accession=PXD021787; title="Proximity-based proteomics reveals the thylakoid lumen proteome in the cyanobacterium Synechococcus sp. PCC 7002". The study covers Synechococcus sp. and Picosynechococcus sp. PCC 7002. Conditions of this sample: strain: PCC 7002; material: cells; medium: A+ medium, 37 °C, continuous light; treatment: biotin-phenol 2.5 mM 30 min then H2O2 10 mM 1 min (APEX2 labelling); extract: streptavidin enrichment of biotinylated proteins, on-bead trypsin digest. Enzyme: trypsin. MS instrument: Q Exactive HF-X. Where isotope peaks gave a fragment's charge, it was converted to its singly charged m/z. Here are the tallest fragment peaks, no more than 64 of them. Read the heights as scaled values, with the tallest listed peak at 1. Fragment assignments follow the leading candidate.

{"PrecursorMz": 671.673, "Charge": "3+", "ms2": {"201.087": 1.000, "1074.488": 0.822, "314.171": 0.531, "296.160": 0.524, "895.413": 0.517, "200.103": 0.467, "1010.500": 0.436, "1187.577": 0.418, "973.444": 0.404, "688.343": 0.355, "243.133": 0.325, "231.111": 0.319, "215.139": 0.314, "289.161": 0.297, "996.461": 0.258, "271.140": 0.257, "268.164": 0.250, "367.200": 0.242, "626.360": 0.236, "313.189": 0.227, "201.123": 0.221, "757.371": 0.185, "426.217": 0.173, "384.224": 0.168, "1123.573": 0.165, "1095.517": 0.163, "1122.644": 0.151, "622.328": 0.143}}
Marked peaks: y3 +GGR 289.161, y4 +H 426.217, y7 +ALM[Oxidation] 757.371, y9 +SE 973.444, y10 +T 1074.488, y11 +I 1187.577, b2 +EA 201.087, b3 +L 314.171, y10-64 1010.500, y11-64 1123.573, b3-18 296.160, b4-18 367.200, internal AQ 200.103, internal IT 215.139, internal IE 243.133, internal AQA 271.140, internal ALAQ 384.224
Potential peptides:
- EALAQAIEITSEALM[Oxidation]HGGR	high, 90%
Modified residues: oxidation on M15
Molecular formula: C84H141N25O30S
Share of listed intensity explained: 70%
Cleavages seen: 8 of 18
Observed mass: 2011.997 Da
Order not shown by the fragments: E1-A2, A4-E8, S11-E12, A13-M15, G17-R19